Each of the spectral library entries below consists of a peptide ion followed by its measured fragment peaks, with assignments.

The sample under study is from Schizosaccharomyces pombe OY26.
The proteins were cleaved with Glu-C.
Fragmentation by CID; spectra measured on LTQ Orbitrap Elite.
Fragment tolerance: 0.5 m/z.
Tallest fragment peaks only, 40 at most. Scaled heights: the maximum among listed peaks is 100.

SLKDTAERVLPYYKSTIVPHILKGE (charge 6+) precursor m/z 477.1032
(793.42 : 5) y7+
(769.27 : 10) b13++
(687.53 : 5) b12++
(661.74 : 5)
(656.57 : 17)
(655.95 : 5)
(650.11 : 5)
(644.70 : 6)
(633.70 : 10)
(618.86 : 7)
(612.55 : 8)
(606.21 : 6)
(598.16 : 5)
(582.63 : 100) y15+++
(579.65 : 19)
(561.66 : 61)
(559.37 : 9) y5+
(557.61 : 38) b10++
(555.17 : 16)
(550.32 : 36) y14+++
(548.59 : 9)
(543.40 : 7)
(532.56 : 29)
(529.11 : 24)
(501.00 : 37) b9++
(496.24 : 11)
(492.02 : 7)
(486.94 : 7)
(451.28 : 7) b8++
(447.11 : 15) y8++
(446.45 : 8)
(437.28 : 33)
(397.41 : 57) y7++
(348.91 : 12) y6++
(330.16 : 14)
(302.11 : 8)
(219.02 : 15)
(201.02 : 11) b2+
(173.05 : 6) a2+
(147.93 : 13) y1+
ID confidence: 99%

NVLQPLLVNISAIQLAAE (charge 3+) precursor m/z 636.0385
(992.60 : 10) b9+ 13C
(991.64 : 21) b9+
(891.58 : 7)
(882.59 : 9)
(880.35 : 100) b17++
(878.75 : 8) b8+ 13C
(877.59 : 23) b8+
(844.81 : 88) b16++
(836.38 : 9)
(809.21 : 36) b15++
(803.62 : 13)
(802.41 : 29) y8+
(800.74 : 7)
(779.56 : 14) b7+ 13C
(778.47 : 24) b7+
(761.64 : 6)
(738.36 : 8)
(665.60 : 8)
(655.42 : 14)
(650.64 : 11)
(601.15 : 13)
(600.29 : 14)
(599.58 : 7)
(596.44 : 11) b11++
(591.57 : 9)
(587.32 : 13)
(584.42 : 8)
(582.21 : 10)
(563.46 : 11)
(557.90 : 9)
(552.94 : 28) b10++
(537.38 : 10)
(531.30 : 13) y5+
(497.38 : 6)
(496.33 : 7) b9++
(461.04 : 7)
(455.30 : 20) b4+
(327.20 : 10) b3+
(218.97 : 12)
(214.24 : 11) b2+
ID confidence: 99%

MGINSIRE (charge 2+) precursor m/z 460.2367
(789.44 : 15) y7+ 13C
(788.48 : 39) y7+
(773.60 : 6)
(772.50 : 8) b7+
(771.40 : 7) y7-NH3+
(731.49 : 16) y6+
(692.53 : 7)
(619.39 : 21) y5+ 13C
(618.39 : 100) y5+
(601.35 : 10) y5-NH3+
(600.35 : 10) y5-H2O+
(579.79 : 7)
(573.88 : 8)
(564.56 : 16)
(563.51 : 18)
(558.51 : 7)
(551.82 : 8)
(542.25 : 14)
(509.77 : 12)
(505.17 : 17) y4+ 13C
(504.25 : 51) y4+
(486.23 : 8)
(481.94 : 9)
(430.17 : 7)
(427.71 : 11)
(424.82 : 15)
(418.33 : 8) y3+ 13C
(417.27 : 25) y3+
(416.20 : 13) b4+
(414.07 : 8)
(399.06 : 10)
(386.96 : 17) b7++
(378.18 : 11)
(371.28 : 7)
(366.24 : 8) y6++
(357.27 : 10)
(304.19 : 18) y2+
(302.15 : 23) b3+
(189.04 : 20) b2+
(147.96 : 7) y1+
ID confidence: 99%

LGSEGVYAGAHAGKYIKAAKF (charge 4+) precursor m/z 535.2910
(877.67 : 6)
(876.79 : 23) y17++
(848.25 : 5) y16++
(798.91 : 74) y15++
(794.24 : 6)
(742.81 : 5)
(717.32 : 34) y14++
(716.52 : 7)
(715.91 : 4)
(681.64 : 34) y13++
(680.48 : 6)
(676.08 : 100) y20+++
(670.11 : 43)
(665.05 : 5)
(664.40 : 8)
(663.79 : 6)
(658.72 : 10) b20+++
(657.15 : 79) y19+++
(652.67 : 7)
(651.12 : 5)
(628.36 : 16)
(621.99 : 31)
(620.96 : 5)
(617.51 : 8) y11++
(601.97 : 6)
(599.07 : 5)
(584.99 : 96) y17+++
(579.22 : 7)
(566.04 : 21) y16+++
(502.79 : 16)
(498.81 : 5)
(492.89 : 5)
(488.58 : 74)
(484.16 : 6)
(478.64 : 11) y14+++
(454.94 : 9) y13+++
(412.20 : 8)
(369.23 : 4) b4-H2O+
(256.20 : 5)
(171.06 : 5) b2+
ID confidence: 99%

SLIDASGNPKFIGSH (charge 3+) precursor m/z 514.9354
(673.35 : 3)
(672.10 : 100) y13++
(671.48 : 1)
(663.12 : 4)
(651.26 : 3)
(648.05 : 17)
(647.31 : 2)
(641.74 : 2)
(637.62 : 1)
(618.86 : 16)
(615.54 : 61) y12++
(613.29 : 1)
(612.59 : 1)
(606.57 : 3)
(604.29 : 2)
(598.78 : 1)
(597.24 : 1)
(576.29 : 4)
(575.52 : 1)
(574.53 : 3)
(560.32 : 2)
(558.04 : 16) y11++
(522.40 : 4) y10++
(486.33 : 3)
(478.92 : 8) y9++
(460.84 : 1)
(448.43 : 11) y13+++
(442.51 : 2)
(393.56 : 1)
(314.17 : 2)
(269.18 : 1)
(229.07 : 1)
(201.09 : 7) b2+
(173.26 : 9) a2+
ID confidence: 99%